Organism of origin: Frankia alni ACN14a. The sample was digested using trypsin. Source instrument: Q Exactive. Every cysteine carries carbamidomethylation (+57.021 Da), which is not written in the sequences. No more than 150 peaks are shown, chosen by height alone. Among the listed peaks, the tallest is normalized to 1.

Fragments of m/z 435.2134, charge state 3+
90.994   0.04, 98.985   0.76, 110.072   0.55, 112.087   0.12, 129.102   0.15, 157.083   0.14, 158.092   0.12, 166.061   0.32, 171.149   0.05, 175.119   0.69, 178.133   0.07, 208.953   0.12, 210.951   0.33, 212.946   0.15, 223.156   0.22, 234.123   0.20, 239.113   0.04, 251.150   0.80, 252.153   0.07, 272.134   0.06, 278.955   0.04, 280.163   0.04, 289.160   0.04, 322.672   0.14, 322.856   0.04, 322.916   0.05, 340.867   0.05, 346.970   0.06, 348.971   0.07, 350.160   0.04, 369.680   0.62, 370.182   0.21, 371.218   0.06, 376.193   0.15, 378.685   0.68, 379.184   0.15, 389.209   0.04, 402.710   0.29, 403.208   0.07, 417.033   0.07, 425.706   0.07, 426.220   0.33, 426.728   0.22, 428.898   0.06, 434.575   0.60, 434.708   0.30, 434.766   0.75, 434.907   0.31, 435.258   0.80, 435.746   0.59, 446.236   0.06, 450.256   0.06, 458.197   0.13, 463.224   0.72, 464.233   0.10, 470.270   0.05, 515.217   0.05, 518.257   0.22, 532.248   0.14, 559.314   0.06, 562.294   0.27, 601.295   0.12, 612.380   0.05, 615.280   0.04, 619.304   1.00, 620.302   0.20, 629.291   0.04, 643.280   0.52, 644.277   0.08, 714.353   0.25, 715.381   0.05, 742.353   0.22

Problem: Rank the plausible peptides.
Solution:
* RDADGQVVSSGGR | 90%

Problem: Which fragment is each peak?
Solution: 112.087 imm(R-17), 158.092 y1-17, 175.119 y1, 272.134 b2, 289.160 y3, 322.672 y7-17^2, 376.193 y4, 458.197 b4, 463.224 y5, 515.217 b5, 562.294 y6, 615.280 a6, 643.280 b6, 644.277 b6+i, 714.353 a7, 742.353 b7

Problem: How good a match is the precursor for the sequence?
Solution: The m/z calculates to 435.2165, so the error is -7.1 ppm.

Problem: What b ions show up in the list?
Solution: b2, b4, b5, b6 and b7.

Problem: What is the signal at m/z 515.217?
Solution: m/z 515.217 is due to b5, that is, the first 5 residues (RDADG), charge 1+.